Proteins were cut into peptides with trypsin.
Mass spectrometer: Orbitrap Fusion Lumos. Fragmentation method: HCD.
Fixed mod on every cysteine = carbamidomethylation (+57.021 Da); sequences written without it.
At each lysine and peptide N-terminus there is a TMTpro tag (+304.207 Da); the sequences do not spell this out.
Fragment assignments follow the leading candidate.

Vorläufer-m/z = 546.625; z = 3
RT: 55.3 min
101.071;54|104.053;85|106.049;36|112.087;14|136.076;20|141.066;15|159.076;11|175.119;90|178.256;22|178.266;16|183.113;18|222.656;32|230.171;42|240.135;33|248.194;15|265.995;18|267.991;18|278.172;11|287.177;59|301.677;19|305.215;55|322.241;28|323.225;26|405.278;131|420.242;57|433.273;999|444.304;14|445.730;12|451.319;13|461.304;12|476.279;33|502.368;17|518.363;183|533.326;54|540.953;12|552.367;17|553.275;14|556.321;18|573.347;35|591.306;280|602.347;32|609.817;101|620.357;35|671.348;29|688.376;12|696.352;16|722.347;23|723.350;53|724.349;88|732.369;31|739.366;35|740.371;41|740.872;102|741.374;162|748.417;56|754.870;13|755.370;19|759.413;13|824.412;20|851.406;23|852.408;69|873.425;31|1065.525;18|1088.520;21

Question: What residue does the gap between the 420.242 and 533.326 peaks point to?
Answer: gap=113.084; residue=leucine or isoleucine (L/I); residue mass=113.084

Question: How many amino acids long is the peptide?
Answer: It contains 11 residues.

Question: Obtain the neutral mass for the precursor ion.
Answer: 1636.853 Da, calculated as (m/z − 1.00728) × 3.

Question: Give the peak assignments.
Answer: y1 175.119 | y3 444.304 | y3 2+ 222.656 | y4 573.347 | y4 2+ 287.177 | y5 688.376 | y6 759.413 | y7 2+ 445.730 | y9 2+ 553.275 | y10 2+ 609.817 | b1 420.242 | b2 533.326 | b3 620.357 | b4 748.417 | b7 1065.525 | y4-NH3 556.321 | y4-H2O 2+ 278.172 | y5-NH3 671.348 | y7-NH3 873.425 | y9-NH3 1088.520 | b3-H2O 602.347 | parent-NH3 3+ 540.953 | imm. Q 101.071 | imm. M 104.053 | imm. R-NH3 112.087 | cleaved tag 305.215

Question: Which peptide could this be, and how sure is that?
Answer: DLSQMADELRR - 99%

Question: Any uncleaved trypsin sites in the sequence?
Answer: Missed cleavages: 1; C-terminal to R10.

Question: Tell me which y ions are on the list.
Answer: y1, y3, y4, y5, y6, y7, y9 and y10.

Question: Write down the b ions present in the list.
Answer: b1, b2, b3, b4 and b7.